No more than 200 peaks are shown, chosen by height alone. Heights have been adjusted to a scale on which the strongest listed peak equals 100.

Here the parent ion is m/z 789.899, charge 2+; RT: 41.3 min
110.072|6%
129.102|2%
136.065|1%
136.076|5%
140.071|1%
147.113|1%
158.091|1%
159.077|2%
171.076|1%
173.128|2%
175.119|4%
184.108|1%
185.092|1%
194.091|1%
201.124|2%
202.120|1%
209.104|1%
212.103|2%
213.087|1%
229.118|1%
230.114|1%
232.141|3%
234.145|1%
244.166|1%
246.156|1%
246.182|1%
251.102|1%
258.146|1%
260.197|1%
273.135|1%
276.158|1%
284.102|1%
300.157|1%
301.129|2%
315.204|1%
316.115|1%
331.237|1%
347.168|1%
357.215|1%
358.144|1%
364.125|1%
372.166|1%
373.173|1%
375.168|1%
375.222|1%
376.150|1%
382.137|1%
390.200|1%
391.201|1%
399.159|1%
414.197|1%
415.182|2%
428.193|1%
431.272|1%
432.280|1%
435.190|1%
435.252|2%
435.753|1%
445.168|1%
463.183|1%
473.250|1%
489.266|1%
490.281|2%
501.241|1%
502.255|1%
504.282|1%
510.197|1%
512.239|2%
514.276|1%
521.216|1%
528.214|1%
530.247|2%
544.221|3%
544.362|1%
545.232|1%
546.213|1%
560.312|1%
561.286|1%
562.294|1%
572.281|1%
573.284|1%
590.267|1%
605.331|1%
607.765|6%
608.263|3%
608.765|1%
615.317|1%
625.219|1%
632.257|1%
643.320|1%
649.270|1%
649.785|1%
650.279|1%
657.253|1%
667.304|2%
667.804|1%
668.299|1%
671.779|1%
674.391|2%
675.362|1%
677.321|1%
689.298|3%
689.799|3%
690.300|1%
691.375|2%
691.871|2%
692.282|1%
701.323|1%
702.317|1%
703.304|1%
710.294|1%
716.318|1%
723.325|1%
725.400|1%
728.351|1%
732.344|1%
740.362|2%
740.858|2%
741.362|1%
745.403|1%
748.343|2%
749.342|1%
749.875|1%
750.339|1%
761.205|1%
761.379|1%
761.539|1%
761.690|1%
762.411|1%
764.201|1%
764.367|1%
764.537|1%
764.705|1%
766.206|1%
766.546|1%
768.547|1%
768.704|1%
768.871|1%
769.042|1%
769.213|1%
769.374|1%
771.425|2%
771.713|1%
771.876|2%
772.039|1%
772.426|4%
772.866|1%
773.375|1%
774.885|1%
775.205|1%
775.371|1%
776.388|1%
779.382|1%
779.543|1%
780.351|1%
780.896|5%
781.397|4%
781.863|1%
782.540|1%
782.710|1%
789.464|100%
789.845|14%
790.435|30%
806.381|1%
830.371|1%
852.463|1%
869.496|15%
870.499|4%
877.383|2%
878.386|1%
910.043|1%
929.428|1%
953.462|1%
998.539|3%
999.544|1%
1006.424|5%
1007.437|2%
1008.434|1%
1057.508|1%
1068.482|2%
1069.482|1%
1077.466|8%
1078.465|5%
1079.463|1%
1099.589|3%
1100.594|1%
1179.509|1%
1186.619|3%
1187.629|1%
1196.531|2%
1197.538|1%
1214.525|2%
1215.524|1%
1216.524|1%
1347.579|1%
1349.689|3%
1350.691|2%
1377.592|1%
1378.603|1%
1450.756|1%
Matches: {"QTYSTEPNNLK(+57.02)AR": "90%"}
PTMs: carbamidomethylation on K11; Chemical formula: C66H107N21O24; Intensity explained: 17%; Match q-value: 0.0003; Species: Homo sapiens
Fragment matches: 175.119 (y1+); 246.156 (y2+); 431.272 (y3+); 544.362 (y4+); 869.496 (y7+); 435.252 (y7++); 998.539 (y8+); 1099.589 (y9+); 1186.619 (y10+); 1349.689 (y11+); 230.114 (b2+); 710.294 (b6+); 158.091 (y1-NH3+); 852.463 (y7-NH3+); 212.103 (b2-H2O+); 213.087 (b2-NH3+); 375.168 (b3-H2O+); 376.150 (b3-NH3+); 463.183 (b4-NH3+); 202.120 (a2+); 780.896 (parent-H2O++); 415.182 (int. STEP); 136.076 (imm(Y)); 432.280 (y3+ M+1); 435.753 (y7++ M+1); 781.397 (parent-H2O++ M+1); 870.499 (y7+ M+1); 999.544 (y8+ M+1); 1100.594 (y9+ M+1); 1187.629 (y10+ M+1); 1350.691 (y11+ M+1)

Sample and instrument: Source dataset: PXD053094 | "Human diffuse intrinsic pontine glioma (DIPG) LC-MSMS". Taxonomy: Homo sapiens. Experimental condition: material: anti-Flag immunoprecipitate from whole-cell lysate; extract: Flag affinity pull-down, SDS-PAGE gel bands. Digested with trypsin. Fragmentation by HCD; spectra measured on Q Exactive HF.